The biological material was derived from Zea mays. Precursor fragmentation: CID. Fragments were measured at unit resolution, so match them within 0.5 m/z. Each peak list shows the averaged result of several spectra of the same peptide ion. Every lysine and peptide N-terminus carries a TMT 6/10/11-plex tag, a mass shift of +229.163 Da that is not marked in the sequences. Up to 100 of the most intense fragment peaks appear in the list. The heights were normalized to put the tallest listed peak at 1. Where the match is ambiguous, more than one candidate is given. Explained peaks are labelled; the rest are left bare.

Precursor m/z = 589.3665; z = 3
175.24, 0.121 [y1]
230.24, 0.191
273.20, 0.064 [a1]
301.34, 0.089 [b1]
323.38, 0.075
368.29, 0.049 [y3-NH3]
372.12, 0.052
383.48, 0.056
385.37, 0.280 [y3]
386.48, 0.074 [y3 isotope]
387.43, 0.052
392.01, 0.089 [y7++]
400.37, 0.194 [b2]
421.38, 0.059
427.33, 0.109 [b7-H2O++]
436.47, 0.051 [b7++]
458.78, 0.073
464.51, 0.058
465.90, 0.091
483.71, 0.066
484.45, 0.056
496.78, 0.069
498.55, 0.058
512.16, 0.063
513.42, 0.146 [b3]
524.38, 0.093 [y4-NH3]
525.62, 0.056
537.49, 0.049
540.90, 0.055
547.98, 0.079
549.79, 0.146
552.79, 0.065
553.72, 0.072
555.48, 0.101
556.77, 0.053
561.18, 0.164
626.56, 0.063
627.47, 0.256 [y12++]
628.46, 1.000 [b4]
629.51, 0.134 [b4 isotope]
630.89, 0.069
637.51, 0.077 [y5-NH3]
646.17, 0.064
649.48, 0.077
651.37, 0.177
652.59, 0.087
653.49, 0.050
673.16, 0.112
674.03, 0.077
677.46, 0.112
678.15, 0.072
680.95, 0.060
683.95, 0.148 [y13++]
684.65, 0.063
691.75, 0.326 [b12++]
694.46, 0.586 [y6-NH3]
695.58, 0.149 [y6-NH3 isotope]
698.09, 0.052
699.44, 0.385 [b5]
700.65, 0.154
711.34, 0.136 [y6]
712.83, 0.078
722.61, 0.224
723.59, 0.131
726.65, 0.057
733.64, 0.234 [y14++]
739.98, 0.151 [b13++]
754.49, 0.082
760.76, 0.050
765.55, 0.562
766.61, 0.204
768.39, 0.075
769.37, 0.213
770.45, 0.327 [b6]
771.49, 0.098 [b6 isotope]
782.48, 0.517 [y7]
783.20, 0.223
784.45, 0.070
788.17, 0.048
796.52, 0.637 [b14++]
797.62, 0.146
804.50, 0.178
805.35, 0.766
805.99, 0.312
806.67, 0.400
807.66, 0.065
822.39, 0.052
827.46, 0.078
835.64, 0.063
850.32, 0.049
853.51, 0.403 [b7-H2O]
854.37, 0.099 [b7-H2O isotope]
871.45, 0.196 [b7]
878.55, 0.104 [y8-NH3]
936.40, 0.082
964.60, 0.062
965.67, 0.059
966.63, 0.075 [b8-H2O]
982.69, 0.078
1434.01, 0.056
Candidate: AVLDAATIAGLRPLR
Reliability: very high
Modified residues: only the fixed ones; Chemical formula: C76[13C]4H141N22[15N]O21; Calculated mass: 1765.0777 Da; Explained intensity: 49%; Cleavages seen: 12 of 14